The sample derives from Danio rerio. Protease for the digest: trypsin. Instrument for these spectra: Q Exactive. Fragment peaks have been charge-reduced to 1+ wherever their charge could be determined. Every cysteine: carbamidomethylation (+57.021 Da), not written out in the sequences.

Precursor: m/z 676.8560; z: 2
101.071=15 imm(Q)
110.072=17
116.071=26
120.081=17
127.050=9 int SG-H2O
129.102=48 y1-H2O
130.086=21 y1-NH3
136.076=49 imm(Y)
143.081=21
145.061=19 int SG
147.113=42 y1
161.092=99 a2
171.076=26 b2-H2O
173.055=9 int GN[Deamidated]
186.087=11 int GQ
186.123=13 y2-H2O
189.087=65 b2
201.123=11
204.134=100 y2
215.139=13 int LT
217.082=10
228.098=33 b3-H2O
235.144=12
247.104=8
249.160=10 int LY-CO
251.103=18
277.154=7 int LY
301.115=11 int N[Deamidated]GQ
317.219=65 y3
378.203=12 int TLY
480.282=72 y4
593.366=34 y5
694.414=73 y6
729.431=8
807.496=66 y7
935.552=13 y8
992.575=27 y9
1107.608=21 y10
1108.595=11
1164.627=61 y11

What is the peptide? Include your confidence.
TSGN[Deamidated]GQLTLYLGK
Reliability: near certain

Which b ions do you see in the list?
b2.

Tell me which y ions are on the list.
y1, y2, y3, y4, y5, y6, y7, y8, y9, y10 and y11.

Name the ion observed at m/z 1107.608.
At m/z 1107.608 the ion is y10, which denotes the last 10 residues (NGQLTLYLGK), charge 1+.